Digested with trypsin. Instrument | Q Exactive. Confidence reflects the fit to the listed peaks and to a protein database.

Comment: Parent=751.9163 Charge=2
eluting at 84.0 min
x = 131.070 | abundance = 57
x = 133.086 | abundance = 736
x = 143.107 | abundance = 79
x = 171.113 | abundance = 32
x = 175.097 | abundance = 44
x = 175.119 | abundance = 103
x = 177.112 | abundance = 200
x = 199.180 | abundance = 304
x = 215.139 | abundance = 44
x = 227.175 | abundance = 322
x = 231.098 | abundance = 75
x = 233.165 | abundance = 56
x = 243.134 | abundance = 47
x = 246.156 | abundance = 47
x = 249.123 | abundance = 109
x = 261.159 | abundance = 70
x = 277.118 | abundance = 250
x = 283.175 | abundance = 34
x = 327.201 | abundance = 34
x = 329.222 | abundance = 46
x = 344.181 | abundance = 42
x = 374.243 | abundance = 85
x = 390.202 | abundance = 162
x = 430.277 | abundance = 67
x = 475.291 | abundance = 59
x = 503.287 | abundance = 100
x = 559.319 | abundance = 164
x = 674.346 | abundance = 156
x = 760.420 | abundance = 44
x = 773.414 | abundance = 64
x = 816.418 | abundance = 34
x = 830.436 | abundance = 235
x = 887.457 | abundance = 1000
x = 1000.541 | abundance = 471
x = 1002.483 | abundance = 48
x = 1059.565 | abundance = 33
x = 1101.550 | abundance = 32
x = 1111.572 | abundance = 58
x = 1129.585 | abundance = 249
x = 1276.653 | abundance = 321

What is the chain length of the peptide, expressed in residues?
It has 14 residues.

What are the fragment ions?
171.113 -> internal-LG, 175.119 -> y_1, 199.180 -> a_2, 215.139 -> internal-EL-CO, 227.175 -> b_2, 233.165 -> internal-LF-CO, 243.134 -> internal-EL, 246.156 -> y_2, 249.123 -> internal-FE-CO, 261.159 -> internal-LF, 277.118 -> internal-FE, 327.201 -> internal-LGGV, 374.243 -> b_3, 390.202 -> internal-LFE, 430.277 -> y_4, 475.291 -> a_4, 503.287 -> b_4, 559.319 -> y_5, 674.346 -> y_6, 773.414 -> y_7, 830.436 -> y_8, 887.457 -> y_9, 1000.541 -> y_10, 1111.572 -> y_11-H2O, 1129.585 -> y_11, 1276.653 -> y_12

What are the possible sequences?
ILFELGGVDEALAR 99%

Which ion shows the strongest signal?
The peak at m/z 887.457 is y_9: the last 9 residues (GGVDEALAR), charge 1+.

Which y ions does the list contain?
y1, y2, y4, y5, y6, y7, y8, y9, y10, y11 and y12.

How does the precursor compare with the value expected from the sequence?
The error is +2.7 ppm relative to the theoretical m/z of 751.9143.